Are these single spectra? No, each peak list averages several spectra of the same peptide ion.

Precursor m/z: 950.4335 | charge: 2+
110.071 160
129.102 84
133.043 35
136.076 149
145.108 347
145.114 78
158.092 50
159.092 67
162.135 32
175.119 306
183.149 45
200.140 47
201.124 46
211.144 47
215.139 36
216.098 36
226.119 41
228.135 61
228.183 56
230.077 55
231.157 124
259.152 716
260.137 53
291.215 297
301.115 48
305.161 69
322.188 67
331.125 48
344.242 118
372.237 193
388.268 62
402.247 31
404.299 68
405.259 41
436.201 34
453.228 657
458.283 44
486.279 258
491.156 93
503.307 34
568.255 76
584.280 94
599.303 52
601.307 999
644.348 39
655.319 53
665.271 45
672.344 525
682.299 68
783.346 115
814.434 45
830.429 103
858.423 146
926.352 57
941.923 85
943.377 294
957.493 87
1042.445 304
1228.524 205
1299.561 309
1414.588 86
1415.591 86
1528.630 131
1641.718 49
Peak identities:
immonium C(cam): 133.043
intact tag: 145.108
y1-NH3: 158.092
immonium W: 159.092
y1: 175.119
int IN-CO: 200.140
int TN: 216.098
int IN: 228.135
int ND: 230.077
a1: 231.157
b1: 259.152
int NDA: 301.115
y2-NH3: 305.161
y2: 322.188
int TND: 331.125
a2: 344.242
b2: 372.237
y3-NH3: 436.201
y3: 453.228
a3: 458.283
b3: 486.279
int C[Carbamidomethyl]TND: 491.156
y4: 568.255
b4-NH3: 584.280
b4: 601.307
a5: 644.348
b5-NH3: 655.319
y5-NH3: 665.271
b5: 672.344
y5: 682.299
y6: 783.346
a6: 830.429
b6: 858.423
y7-NH3: 926.352
parent-NH3^2+: 941.923
y7: 943.377
b7: 957.493
y8: 1042.445
y9: 1228.524
y10: 1299.561
y11: 1414.588
y11 13C: 1415.591
y12: 1528.630
y13: 1641.718
Best match: [iTRAQ4plex]-NINDAWVC[Carbamidomethyl]TNDMFR, high, 99%
Modifications: an iTRAQ 4-plex tag on the N-terminus and carbamidomethylation on C8
Elemental formula: C78[13C]3H122N23[15N]O25S2
Order not shown by the fragments: none

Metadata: The sample was obtained from Plasmodium falciparum. Precursors were fragmented using HCD.